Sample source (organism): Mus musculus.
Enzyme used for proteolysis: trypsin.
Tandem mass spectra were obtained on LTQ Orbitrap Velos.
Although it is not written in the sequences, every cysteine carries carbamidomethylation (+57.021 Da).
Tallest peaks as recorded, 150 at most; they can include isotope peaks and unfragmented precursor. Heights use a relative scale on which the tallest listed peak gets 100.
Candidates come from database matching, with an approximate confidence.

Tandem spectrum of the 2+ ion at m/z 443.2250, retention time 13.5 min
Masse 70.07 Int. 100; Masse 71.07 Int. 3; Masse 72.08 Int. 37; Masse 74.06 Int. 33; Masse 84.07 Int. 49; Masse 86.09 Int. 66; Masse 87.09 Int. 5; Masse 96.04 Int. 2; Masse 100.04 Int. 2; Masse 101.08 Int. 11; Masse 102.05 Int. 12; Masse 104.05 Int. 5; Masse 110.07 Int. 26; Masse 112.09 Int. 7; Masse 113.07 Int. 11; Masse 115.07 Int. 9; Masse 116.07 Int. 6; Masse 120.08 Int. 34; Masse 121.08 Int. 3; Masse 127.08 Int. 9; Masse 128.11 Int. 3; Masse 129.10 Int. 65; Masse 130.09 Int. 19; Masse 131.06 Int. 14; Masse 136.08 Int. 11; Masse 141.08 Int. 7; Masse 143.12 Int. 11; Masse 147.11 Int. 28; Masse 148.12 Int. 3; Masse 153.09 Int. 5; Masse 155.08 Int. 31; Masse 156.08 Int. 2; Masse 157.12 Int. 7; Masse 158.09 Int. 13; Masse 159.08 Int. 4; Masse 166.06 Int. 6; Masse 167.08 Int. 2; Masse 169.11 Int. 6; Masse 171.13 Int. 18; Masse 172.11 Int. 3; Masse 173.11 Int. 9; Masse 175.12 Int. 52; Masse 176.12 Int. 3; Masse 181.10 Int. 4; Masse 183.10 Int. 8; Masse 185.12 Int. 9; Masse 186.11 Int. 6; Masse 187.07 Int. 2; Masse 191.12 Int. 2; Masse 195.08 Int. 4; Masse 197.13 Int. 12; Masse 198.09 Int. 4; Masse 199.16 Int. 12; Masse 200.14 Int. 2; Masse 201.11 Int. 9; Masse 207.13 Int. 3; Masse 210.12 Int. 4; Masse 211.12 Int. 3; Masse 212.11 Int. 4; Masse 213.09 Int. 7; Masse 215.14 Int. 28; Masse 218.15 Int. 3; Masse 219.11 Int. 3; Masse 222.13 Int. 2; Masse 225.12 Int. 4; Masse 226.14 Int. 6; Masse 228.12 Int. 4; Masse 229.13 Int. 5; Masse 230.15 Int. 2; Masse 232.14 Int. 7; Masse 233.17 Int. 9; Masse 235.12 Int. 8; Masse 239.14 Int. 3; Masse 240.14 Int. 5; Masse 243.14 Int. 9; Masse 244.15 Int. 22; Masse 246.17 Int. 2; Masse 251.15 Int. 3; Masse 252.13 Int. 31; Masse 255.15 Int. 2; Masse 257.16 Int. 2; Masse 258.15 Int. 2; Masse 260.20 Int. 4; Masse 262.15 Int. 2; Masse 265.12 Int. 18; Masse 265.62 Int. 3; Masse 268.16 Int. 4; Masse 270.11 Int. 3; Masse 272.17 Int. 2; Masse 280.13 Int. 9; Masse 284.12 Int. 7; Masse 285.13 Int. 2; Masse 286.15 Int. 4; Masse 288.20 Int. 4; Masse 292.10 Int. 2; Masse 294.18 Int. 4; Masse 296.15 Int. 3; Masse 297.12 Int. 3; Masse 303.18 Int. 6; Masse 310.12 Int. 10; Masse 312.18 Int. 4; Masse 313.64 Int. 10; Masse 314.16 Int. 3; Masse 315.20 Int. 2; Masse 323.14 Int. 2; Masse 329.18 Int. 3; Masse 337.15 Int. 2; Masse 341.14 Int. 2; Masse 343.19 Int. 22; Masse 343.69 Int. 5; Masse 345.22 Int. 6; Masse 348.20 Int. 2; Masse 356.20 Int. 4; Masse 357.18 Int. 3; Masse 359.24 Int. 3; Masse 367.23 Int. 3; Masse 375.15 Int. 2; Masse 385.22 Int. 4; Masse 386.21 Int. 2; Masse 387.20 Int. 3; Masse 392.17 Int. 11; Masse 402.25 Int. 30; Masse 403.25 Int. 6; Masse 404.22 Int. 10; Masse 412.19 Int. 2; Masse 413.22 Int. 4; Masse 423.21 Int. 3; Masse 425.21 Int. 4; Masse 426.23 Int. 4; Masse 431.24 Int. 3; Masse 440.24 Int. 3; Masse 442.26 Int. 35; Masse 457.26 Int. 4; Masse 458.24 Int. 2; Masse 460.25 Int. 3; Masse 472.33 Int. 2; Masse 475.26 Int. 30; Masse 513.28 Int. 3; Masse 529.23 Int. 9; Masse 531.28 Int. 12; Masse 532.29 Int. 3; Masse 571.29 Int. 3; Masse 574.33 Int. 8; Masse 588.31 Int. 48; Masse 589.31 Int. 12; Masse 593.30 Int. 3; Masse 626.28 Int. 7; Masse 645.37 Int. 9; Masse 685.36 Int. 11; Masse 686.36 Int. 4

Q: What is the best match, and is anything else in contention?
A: (ac)-GTPGEGLGR, 99%

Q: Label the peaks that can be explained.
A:
ion	m/z
imm. P	70.07
imm. P 13C	71.07
imm. T	74.06
imm. L/I	86.09
b1	100.04
imm. R-NH3	112.09
y1-NH3	158.09
y1	175.12
y1 13C	176.12
y2	232.14
b3-H2O	280.13
PGE internal	284.12
PGE internal 13C	285.13
y6-NH3 2+	286.15
b4-H2O	337.15
y7 2+	343.19
y7 2+ 13C	343.69
y3	345.22
GEGL internal	357.18
y4-NH3	385.22
y4	402.25
y4 13C	403.25
y5-H2O	513.28
y5	531.28
y5 13C	532.29
y6	588.31
y6 13C	589.31
y7	685.36
y7 13C	686.36

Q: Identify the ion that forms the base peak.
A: m/z 70.07 is identified as imm. P, representing the immonium ion of proline.